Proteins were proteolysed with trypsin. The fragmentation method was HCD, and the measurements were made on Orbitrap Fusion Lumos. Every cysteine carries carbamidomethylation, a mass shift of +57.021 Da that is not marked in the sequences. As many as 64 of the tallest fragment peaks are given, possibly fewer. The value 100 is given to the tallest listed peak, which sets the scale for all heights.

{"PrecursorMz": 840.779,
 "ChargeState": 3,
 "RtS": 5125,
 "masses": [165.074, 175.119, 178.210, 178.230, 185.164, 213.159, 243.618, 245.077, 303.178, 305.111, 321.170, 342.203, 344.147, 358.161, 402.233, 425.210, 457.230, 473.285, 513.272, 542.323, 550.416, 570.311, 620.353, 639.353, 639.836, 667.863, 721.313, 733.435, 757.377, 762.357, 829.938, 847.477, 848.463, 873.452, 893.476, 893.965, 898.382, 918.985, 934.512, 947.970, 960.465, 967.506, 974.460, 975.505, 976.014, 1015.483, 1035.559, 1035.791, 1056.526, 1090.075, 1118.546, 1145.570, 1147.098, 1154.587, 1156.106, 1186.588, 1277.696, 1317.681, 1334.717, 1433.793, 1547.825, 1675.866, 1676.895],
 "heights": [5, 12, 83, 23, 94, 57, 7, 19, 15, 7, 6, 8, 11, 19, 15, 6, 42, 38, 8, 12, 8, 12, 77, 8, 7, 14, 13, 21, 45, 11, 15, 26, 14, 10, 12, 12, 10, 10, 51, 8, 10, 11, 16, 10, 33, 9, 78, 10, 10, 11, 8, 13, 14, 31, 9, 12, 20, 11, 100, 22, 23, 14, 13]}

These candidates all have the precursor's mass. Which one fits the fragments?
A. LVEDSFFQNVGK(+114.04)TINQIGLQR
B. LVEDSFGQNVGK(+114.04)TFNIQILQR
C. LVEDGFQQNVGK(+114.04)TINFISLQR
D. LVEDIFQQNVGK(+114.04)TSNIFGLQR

Answer: D
The number of matched b and y ions is 8 for A, 7 for B, 7 for C and 21 for D.

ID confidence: very high, 99%
What each peak is: {"175.12": "y1", "185.16": "a2", "213.16": "b2", "245.08": "int(ED)", "303.18": "y2", "342.20": "b3", "344.15": "int(VED)", "358.16": "int(EDI)", "457.23": "b4", "473.29": "y4", "542.32": "a5", "570.31": "b5", "620.35": "y5", "639.35": "y10^2+", "667.86": "y11^2+", "733.44": "y6", "829.94": "y14-NH3^2+", "847.48": "y7", "893.48": "y15-H2O^2+", "893.97": "y15-NH3^2+", "934.51": "y8", "967.51": "y16-NH3^2+", "976.01": "y16^2+", "1035.56": "y9", "1090.08": "y18^2+", "1145.57": "y19-H2O^2+", "1154.59": "y19^2+", "1277.70": "y10", "1317.68": "y11-NH3", "1334.72": "y11", "1433.79": "y12", "1547.83": "y13"}